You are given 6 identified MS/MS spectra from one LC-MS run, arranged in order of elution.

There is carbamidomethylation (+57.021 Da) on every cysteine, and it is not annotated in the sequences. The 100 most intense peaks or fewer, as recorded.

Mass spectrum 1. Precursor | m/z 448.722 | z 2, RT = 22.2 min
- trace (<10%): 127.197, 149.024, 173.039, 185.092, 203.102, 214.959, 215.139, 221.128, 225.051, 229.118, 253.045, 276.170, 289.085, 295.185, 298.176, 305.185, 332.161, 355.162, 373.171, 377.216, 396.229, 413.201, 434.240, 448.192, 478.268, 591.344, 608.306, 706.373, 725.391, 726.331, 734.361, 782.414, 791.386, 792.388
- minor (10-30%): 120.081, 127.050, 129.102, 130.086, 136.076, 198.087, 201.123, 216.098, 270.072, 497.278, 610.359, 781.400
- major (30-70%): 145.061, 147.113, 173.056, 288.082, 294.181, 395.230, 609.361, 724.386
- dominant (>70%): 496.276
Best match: DGDITTFK
How sure: almost certain, 99%
Other possibilities: none in contention
Mods: none
Monoisotopic mass: 895.4287 Da
Explained intensity: 81%
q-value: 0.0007
Peaks accounted for: 496.276 [y4] | 173.056 [b2] | 609.361 [y5] | 288.082 [b3] | 294.181 [y2] | 145.061 [a2] | 724.386 [y6] | 395.230 [y3] | 147.113 [y1] | 129.102 [y1-H2O] | 201.123 [internal DI-CO] | 497.278 [y4 13C] | 130.086 [y1-NH3] | 120.081 [F immonium] | 610.359 [y5 13C] | 270.072 [b3-H2O] | 276.170 [y2-H2O] | 725.391 [y6 13C] | 478.268 [y4-H2O] | 229.118 [internal DI] | 295.185 [y2 13C] | 215.139 [internal IT] | 289.085 [b3 13C] | 185.092 [internal TT-H2O] | 203.102 [internal TT] | 591.344 [y5-H2O] | 377.216 [y3-H2O] | 706.373 [y6-H2O] | 305.185 [y5²⁺]

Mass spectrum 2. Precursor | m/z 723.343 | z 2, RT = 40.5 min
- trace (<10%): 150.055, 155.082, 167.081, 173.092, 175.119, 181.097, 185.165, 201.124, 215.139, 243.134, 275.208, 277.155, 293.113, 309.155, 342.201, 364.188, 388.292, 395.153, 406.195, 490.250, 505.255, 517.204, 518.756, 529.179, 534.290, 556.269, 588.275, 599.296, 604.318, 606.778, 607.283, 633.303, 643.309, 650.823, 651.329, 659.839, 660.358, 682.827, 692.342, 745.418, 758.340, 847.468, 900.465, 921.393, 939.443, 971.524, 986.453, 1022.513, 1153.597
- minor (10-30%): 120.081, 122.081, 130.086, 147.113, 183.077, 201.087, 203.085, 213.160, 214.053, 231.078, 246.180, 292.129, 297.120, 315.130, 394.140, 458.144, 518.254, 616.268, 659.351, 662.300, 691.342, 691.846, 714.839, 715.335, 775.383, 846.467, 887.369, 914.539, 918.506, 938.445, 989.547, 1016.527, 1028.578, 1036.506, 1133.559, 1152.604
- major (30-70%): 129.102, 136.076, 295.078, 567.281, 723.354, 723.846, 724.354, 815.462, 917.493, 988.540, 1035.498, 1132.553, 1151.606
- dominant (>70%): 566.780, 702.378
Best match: M[Oxidation]M[Oxidation]YAATNNELKK
How sure: almost certain, 99%
Other possibilities: none in contention
Mods: oxidation on M1 and oxidation on M2
Monoisotopic mass: 1444.6690 Da
Explained intensity: 25%
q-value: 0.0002
Peaks accounted for: 136.076 [Y immonium] | 129.102 [y1-H2O] | 1151.606 [y10] | 988.540 [y9] | 295.078 [b2] | 147.113 [y1] | 691.342 [prec-CH4SO²⁺] | 846.467 [y7] | 691.846 [prec-CH4SO²⁺ 13C] | 394.140 [b3-CH4SO] | 1152.604 [y10 13C] | 989.547 [y9 13C] | 231.078 [b2-CH4SO] | 130.086 [y1-NH3] | 458.144 [b3] | 692.342 [prec-CH4SO²⁺ 13C2] | 745.418 [y6] | 971.524 [y9-NH3] | 275.208 [y2] | 529.179 [b4] | 847.468 [y7 13C] | 388.292 [y3] | 1153.597 [y10 13C2]
Likely co-fragmented peptide: EANPPYIGDDEVK (2+, m/z 723.84): 201.087 [b2] | 246.180 [y2] | 315.130 [b3] | 490.250 [y4] | 662.300 [y6] | 775.383 [y7] | 938.445 [y8] | 1035.498 [y9] | 1132.553 [y10]

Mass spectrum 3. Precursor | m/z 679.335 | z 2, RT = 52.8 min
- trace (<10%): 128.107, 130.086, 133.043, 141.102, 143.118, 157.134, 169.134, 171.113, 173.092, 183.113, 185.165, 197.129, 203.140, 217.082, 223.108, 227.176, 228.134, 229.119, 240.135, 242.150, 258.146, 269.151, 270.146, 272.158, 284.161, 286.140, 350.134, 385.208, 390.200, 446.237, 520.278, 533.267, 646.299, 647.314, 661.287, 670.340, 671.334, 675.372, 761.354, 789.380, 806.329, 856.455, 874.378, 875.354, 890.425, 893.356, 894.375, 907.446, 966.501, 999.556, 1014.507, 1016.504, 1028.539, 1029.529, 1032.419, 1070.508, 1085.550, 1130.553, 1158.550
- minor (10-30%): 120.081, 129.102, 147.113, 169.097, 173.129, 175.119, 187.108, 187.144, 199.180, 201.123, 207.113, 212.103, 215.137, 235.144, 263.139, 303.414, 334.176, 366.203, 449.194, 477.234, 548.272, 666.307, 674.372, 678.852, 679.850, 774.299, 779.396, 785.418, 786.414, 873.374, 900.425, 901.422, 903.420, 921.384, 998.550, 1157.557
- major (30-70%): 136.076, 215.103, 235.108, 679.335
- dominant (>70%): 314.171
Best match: VTSYQLFENEK
How sure: almost certain, 99%
Other possibilities: none in contention
Mods: none
Monoisotopic mass: 1356.6561 Da
Explained intensity: 23%
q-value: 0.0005
Peaks accounted for: 679.335 [prec²⁺] | 136.076 [Y immonium] | 129.102 [y1-H2O] | 201.123 [b2] | 173.129 [a2] | 120.081 [F immonium] | 147.113 [y1] | 1157.557 [y9] | 779.396 [y6] | 666.307 [y5] | 183.113 [b2-H2O] | 130.086 [y1-NH3] | 270.146 [b3-H2O] | 390.200 [y3] | 670.340 [prec-H2O²⁺] | 1070.508 [y8] | 907.446 [y7] | 890.425 [y7-NH3] | 258.146 [y2-H2O]

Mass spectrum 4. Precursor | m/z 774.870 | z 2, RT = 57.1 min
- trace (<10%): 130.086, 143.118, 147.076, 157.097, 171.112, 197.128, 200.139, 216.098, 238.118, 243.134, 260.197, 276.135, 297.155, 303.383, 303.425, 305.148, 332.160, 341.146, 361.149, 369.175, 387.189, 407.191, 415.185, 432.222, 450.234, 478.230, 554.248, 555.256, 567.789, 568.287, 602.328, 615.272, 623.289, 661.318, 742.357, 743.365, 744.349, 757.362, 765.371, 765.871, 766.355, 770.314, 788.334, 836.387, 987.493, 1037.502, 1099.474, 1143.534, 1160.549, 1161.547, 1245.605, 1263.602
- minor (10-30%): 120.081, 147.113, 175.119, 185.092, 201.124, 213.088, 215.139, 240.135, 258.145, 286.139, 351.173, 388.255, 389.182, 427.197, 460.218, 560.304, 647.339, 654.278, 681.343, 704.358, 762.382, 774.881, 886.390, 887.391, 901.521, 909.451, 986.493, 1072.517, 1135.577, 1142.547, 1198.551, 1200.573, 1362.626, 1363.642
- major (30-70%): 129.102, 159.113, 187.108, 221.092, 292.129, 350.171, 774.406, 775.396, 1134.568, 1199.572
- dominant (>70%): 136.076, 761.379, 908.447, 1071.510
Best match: SVYGAYFGGSGDQLK
How sure: almost certain, 99%
Other possibilities: none in contention
Mods: none
Monoisotopic mass: 1547.7256 Da
Explained intensity: 58%
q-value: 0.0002
Peaks accounted for: 908.447 [y9] | 761.379 [y8] | 136.076 [Y immonium] | 1071.510 [y10] | 159.113 [a2] | 1199.572 [y12] | 350.171 [b3] | 292.129 [internal YGA] | 129.102 [y1-H2O] | 187.108 [b2] | 221.092 [internal YG] | 909.451 [y9 13C] | 460.218 [b5-H2O] | 1072.517 [y10 13C] | 1200.573 [y12 13C] | 147.113 [y1] | 120.081 [F immonium] | 1362.626 [y13] | 704.358 [y7] | 762.382 [y8 13C] | 389.182 [b4-H2O] | 1142.547 [y11] | 351.173 [b3 13C] | 560.304 [y5] | 647.339 [y6] | 388.255 [y3] | 1363.642 [y13 13C] | 743.365 [y8-H2O] | 478.230 [b5] | 130.086 [y1-NH3] | 332.160 [b3-H2O] | 765.871 [prec-H2O²⁺] | 260.197 [y2] | 766.355 [prec-NH3²⁺] | 450.234 [a5] | 407.191 [b4] | 744.349 [y8-NH3]

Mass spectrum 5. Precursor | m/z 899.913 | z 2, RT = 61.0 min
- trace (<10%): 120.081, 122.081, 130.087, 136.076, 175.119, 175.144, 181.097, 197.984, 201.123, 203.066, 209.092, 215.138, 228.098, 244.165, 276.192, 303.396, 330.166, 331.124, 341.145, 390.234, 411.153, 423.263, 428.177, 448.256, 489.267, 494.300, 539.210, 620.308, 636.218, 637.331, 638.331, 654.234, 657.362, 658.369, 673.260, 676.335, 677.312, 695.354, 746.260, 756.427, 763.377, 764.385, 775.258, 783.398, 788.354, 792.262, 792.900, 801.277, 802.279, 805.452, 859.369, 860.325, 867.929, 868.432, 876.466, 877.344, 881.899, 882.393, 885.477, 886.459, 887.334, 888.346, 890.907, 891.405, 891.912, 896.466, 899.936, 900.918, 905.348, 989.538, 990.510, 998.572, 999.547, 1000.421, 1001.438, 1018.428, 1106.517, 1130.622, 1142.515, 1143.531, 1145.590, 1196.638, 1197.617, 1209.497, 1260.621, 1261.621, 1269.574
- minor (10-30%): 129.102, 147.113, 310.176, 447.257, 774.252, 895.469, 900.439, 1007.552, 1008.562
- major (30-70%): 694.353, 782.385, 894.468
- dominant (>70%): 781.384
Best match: [Gln->pyro-Glu]-QPSDQDM[Oxidation]LEVYALYK
How sure: almost certain, 99%
Other possibilities: none in contention
Mods: cyclisation to pyroglutamate on the N-terminus and oxidation on M7
Monoisotopic mass: 1797.8131 Da
Explained intensity: 21%
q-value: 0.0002
Peaks accounted for: 129.102 [y1-H2O] | 310.176 [y2] | 147.113 [y1] | 657.362 [y5] | 891.405 [prec-NH3²⁺] | 801.277 [b7] | 136.076 [Y immonium] | 885.477 [y7] | 494.300 [y4] | 654.234 [b6] | 756.427 [y6] | 423.263 [y3] | 890.907 [prec-H2O²⁺] | 130.087 [y1-NH3] | 998.572 [y8] | 209.092 [b2] | 411.153 [b4] | 636.218 [b6-H2O] | 1260.621 [y10] | 868.432 [y7-NH3] | 1145.590 [y9] | 539.210 [b5] | 1261.621 [y10 13C] | 181.097 [a2] | 891.912 [prec-NH3²⁺ 13C] | 428.177 [internal PSDQ] | 658.369 [y5 13C] | 331.124 [internal SDQ] | 802.279 [b7 13C]

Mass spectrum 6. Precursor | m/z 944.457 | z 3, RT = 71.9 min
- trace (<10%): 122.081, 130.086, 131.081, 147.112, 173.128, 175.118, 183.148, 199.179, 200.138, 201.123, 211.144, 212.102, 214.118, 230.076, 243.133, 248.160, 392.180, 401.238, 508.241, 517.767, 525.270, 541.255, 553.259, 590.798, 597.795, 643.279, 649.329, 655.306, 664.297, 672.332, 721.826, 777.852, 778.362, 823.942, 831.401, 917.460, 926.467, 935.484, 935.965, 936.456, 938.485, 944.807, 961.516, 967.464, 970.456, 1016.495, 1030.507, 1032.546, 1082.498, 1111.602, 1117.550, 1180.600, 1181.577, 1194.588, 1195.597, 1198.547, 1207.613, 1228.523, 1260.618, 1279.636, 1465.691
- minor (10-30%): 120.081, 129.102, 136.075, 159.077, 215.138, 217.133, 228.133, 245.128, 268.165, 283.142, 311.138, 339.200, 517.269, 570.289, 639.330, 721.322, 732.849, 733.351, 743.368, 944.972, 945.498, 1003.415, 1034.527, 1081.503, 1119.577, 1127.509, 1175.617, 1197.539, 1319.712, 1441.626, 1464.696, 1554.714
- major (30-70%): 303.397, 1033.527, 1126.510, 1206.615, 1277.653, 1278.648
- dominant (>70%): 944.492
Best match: SASDPSTGHYPGAVNIPFPNLFNAETK
How sure: highly likely, 90%
Other possibilities: none in contention
Mods: none
Monoisotopic mass: 2830.3562 Da
Explained intensity: 36%
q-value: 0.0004
Peaks accounted for: 1277.653 [y11] | 1033.527 [y9] | 1278.648 [y11 13C] | 120.081 [F immonium] | 1034.527 [y9 13C] | 129.102 [y1-H2O] | 136.075 [Y immonium] | 159.077 [b2] | 721.322 [b15²⁺] | 1003.415 [b10] | 517.269 [y9²⁺] | 639.330 [y11²⁺] | 1554.714 [b16] | 228.133 [internal GAV] | 1441.626 [b15] | 517.767 [y9²⁺ 13C] | 1180.600 [y10] | 147.112 [y1] | 131.081 [a2] | 664.297 [b14²⁺] | 1016.495 [y9-NH3] | 777.852 [b16²⁺] | 721.826 [b15²⁺ 13C] | 643.279 [internal PSTGHY] | 1260.618 [y11-NH3] | 1228.523 [b13] | 590.798 [y10²⁺] | 248.160 [y2] | 130.086 [y1-NH3]

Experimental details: The sample was digested using trypsin. Dissociation method: HCD.